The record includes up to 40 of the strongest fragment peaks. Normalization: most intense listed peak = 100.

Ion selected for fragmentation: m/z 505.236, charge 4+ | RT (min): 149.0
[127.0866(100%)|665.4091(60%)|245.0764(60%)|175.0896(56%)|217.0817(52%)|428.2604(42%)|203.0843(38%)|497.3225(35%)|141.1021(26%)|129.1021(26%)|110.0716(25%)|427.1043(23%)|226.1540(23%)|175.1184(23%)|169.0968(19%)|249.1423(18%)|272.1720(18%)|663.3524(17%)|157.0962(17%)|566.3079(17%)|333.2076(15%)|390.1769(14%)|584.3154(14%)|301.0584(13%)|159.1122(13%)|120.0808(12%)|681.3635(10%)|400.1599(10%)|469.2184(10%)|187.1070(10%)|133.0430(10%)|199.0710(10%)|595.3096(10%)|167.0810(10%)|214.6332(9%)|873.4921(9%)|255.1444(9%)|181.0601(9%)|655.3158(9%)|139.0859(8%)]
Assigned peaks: 175.12 = y1 +R | 428.26 = y4 +PGV | 214.63 = y4^2+ | 390.18 = y7^2+ +PSS(ph) | 203.08 = b2 +AM | 249.14 = y5-H3PO4^2+ | 584.32 = y6-H3PO4 | 681.36 = y7-H3PO4 | 175.09 = a2 | 469.22 = internal SPFH | 110.07 = Imm-H | 120.08 = Imm-F
Call: AMVSPFHSPPSTPSS(ph)PGVR 80%; else AMVSPFHSPPSTPS(ph)SPGVR 5%
The peaks do not settle the modification site.
Protein's organism: Homo sapiens

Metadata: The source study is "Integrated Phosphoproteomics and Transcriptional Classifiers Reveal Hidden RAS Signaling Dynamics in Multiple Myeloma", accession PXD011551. The sample under study is from Homo sapiens. Digestion enzyme: trypsin. Acquisition details: instrument Q Exactive Plus, fragmentation HCD.